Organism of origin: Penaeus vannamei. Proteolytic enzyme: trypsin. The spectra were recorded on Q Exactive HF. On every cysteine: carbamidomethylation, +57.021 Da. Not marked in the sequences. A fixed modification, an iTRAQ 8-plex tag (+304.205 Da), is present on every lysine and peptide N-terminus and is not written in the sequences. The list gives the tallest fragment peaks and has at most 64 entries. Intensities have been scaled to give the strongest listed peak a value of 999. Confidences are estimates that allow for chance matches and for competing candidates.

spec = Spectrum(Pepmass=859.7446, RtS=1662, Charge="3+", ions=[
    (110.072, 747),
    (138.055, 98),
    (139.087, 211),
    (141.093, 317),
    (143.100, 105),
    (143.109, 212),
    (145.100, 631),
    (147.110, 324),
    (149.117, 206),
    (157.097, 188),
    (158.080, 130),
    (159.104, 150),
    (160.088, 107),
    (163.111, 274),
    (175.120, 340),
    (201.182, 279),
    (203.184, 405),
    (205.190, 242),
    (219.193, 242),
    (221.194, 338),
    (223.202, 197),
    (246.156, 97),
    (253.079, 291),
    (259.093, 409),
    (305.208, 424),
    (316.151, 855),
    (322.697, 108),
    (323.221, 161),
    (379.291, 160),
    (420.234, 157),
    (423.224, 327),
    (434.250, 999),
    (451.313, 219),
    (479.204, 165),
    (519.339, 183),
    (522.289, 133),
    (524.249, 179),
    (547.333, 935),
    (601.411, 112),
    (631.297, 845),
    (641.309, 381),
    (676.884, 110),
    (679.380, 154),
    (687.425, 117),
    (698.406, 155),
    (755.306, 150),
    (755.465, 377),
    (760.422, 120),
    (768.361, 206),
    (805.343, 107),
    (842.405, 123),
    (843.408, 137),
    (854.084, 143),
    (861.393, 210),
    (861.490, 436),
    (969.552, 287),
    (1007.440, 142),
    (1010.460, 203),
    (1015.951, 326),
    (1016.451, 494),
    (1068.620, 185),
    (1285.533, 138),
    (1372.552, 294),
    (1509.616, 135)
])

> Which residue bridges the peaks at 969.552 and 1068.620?
The gap is 99.068, which matches valine (V), residue mass 99.068.

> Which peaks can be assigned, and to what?
* 110.07 = H immonium
* 175.12 = y1
* 246.16 = y2
* 316.15 = y5^2+
* 423.22 = PPVE internal
* 434.25 = b1
* 519.34 = a2
* 522.29 = PPVEV internal
* 547.33 = b2
* 631.30 = y5
* 755.31 = y12^2+
* 768.36 = y6
* 854.08 = p-NH3^3+
* 969.55 = b6
* 1007.44 = y17-NH3^2+
* 1010.46 = y8
* 1015.95 = y17^2+
* 1016.45 = y17^2+ isotope
* 1068.62 = b7
* 1285.53 = y10
* 1372.55 = y11
* 1509.62 = y12

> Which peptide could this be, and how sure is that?
ELPPVEVHSCDQNHPCQAR
ID confidence: 99%

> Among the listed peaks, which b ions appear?
b1, b2, b6 and b7.